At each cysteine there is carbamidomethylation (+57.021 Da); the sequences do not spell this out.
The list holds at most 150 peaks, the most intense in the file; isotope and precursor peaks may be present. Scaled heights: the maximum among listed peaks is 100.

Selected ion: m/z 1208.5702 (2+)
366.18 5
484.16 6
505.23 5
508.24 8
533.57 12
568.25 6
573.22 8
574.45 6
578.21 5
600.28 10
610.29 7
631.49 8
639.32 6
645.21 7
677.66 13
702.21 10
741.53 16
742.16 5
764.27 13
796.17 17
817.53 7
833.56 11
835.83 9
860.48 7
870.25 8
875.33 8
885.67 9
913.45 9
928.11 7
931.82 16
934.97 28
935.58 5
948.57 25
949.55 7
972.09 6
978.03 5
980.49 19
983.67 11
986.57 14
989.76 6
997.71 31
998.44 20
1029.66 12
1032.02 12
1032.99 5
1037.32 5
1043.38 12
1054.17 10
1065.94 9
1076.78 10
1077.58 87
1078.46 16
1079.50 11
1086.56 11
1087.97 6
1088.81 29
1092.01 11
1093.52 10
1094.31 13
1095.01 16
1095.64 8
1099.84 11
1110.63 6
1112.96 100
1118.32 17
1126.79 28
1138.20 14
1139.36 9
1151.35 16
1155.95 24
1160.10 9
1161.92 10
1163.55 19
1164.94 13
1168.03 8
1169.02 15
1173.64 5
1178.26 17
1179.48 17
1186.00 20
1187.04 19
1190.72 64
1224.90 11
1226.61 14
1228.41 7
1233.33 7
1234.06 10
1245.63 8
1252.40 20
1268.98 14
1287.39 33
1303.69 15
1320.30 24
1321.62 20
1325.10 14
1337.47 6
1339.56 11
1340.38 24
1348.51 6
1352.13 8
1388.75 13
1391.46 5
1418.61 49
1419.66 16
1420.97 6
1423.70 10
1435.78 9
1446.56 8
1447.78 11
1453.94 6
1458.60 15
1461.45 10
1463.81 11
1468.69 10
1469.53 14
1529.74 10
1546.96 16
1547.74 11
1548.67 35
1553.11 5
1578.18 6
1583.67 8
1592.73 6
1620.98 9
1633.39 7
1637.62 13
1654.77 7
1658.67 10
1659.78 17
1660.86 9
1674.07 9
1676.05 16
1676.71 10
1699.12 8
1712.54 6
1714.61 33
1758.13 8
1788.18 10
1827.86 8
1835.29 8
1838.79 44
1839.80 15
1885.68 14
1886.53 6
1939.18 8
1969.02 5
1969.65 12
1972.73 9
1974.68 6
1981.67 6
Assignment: LMGFEYQEDLLEDMEEIIAK
How sure: very high, 99%
Other contenders: n/a
PTMs: none; Formula: C107H166N22O37S2; Intensity explained: 27%; Backbone bonds with an ion: 11 of 19; Protein: 3-dehydroquinate synthase (aroB, A0AAC9QQY9); Residues: 202-221; Taxon: Eubacterium limosum; Stretches of unproven order: L1-M2, G3-E5, Y6-E8, I17-K20
What each peak is: 573.22 y5, 702.21 y6, 833.56 y7, 948.57 y8, 1077.58 y9, 1190.72 y10, 1303.69 y11, 1418.61 y12, 1838.79 y15, 1086.56 y18^2+, 578.21 b5, 998.44 b8, 1226.61 b10, 1339.56 b11, 1468.69 b12, 1583.67 b13, 1714.61 b14, 1972.73 b16, 1173.64 y10-NH3, 1529.74 y13-H2O, 980.49 b8-H2O, 1321.62 b11-H2O, 949.55 y8 iso1, 1078.46 y9 iso1, 1419.66 y12 iso1, 1839.80 y15 iso1

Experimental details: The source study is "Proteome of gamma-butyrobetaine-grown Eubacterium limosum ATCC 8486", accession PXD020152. Sample from Eubacterium limosum. Sample details: strain: ATCC 8486; genome: CP019962.1; material: cells; treatment: gamma-butyrobetaine as growth substrate; dose: 50 mM; medium: defined anaerobic low salt medium. Peptides were generated by digestion with trypsin. These spectra were measured on Orbitrap Fusion. The fragment scans are low resolution (about ±0.5 m/z).